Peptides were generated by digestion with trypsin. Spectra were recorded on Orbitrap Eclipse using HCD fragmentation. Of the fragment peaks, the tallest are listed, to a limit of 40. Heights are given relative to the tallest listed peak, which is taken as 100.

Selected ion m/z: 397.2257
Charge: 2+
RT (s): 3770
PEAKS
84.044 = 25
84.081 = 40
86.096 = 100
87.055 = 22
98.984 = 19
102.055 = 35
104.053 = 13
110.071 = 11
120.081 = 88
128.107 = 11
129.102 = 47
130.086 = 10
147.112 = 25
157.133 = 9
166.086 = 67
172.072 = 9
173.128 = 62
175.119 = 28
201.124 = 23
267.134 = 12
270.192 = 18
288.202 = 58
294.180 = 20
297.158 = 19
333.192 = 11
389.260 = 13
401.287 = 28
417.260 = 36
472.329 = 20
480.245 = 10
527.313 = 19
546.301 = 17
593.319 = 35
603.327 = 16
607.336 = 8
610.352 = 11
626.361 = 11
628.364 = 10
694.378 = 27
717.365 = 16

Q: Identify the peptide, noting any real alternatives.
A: VTLADFK
Confidence: 99%

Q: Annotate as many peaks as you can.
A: 84.081 -> imm K-NH3, 86.096 -> imm L/I, 120.081 -> imm F, 129.102 -> y1-H2O+, 130.086 -> y1-NH3+, 147.112 -> y1+, 173.128 -> a2+, 201.124 -> b2+, 294.180 -> y2+, 480.245 -> y4+, 694.378 -> y6+